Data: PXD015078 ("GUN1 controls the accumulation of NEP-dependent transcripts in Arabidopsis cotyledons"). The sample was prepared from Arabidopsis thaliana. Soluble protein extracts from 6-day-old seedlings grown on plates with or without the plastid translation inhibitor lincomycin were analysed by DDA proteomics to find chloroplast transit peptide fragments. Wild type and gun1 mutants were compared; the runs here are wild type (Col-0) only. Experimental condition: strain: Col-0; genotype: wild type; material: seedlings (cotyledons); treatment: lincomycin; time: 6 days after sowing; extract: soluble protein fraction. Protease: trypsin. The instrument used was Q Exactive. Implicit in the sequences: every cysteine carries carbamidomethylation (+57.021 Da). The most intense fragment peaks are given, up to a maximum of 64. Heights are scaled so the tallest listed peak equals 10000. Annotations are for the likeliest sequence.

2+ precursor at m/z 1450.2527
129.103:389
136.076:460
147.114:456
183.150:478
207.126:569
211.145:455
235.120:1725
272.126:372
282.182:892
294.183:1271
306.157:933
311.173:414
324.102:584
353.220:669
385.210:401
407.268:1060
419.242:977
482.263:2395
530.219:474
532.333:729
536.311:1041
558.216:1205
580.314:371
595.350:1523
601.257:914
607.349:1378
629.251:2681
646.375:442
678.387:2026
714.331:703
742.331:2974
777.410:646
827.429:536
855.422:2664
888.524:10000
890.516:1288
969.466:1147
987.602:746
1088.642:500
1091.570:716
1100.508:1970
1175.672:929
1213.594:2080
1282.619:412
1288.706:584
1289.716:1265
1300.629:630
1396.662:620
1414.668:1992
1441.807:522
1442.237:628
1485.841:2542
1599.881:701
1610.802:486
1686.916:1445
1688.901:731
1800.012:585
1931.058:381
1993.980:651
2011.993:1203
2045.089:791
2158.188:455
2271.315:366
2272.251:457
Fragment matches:
147.114: y1 +K
294.183: y2 +F
407.268: y3 +I
536.311: y4 +E
607.349: y5 +A
678.387: y6 +A
888.524: y8 +PI
987.602: y9 +V
1088.642: y10 +T
1175.672: y11 +S
1289.716: y12 +N
1485.841: y14 +PV
1599.881: y15 +N
1686.916: y16 +S
1800.012: y17 +I
1931.058: y18 +M
2045.089: y19 +N
2158.188: y20 +I
1288.706: y24++
324.102: b2 +YC
558.216: b4 +PH
629.251: b5 +A
742.331: b6 +L
855.422: b7 +I
969.466: b8 +N
1100.508: b9 +M
1213.594: b10 +I
1300.629: b11 +S
1414.668: b12 +N
1610.802: b14 +PV
2011.993: b18
129.103: y1-H2O
1282.619: b11-H2O
1396.662: b12-H2O
1993.980: b18-H2O
530.219: a4
601.257: a5
827.429: a7
183.150: int PI-CO
207.126: int PH-CO
211.145: int PI
235.120: int PH
272.126: int AAE
282.182: int PIA
306.157: int PHA
311.173: int NPV
353.220: int PIAA
385.210: int STVP
419.242: int PHAL
482.263: int PIAAE
595.350: int PIAAEI
646.375: int PHALIN
136.076: imm Y
Sequences that fit:
- YCPHALINMISNPVNSTVPIAAEIFK - 99%
Theoretical neutral mass: 2898.4772 Da
Mass error: +4.7 ppm
Bonds covered: 21 of 25
Precursor neutral mass: 2898.491 Da